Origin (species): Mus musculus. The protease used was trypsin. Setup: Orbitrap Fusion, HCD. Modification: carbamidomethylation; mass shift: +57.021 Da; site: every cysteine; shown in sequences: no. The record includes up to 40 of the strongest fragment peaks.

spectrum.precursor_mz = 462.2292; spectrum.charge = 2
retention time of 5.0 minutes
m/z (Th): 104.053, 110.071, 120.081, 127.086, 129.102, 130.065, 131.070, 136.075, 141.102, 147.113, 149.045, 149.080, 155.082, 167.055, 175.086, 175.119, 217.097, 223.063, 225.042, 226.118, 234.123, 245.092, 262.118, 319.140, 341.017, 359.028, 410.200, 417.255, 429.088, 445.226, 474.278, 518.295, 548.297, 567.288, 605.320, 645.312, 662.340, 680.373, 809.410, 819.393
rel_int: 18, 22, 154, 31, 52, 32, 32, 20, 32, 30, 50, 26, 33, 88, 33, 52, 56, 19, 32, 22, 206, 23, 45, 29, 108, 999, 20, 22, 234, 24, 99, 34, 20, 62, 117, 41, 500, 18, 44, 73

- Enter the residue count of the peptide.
  7 residues.

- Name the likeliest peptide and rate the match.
  NFGMGK[+114.0429]R
Certainty: 0.99

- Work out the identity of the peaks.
  104.05 [imm. M]; 120.08 [imm. F]; 175.12 [y1]; 234.12 [a2]; 245.09 [b2-NH3]; 262.12 [b2]; 319.14 [b3]; 417.26 [y2]; 474.28 [y3]; 605.32 [y4]; 645.31 [y5-NH3]; 662.34 [y5]; 809.41 [y6]

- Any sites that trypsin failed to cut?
  Zero missed sites.

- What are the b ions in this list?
  b2 and b3.

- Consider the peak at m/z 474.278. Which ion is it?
  That's y3 at m/z 474.278, in other words the last 3 residues (GKR), charge 1+.

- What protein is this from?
  Cytochrome P450 2F2 (Cyp2f2, P33267), residues 134 to 140; number of other genes with the same peptide: 3.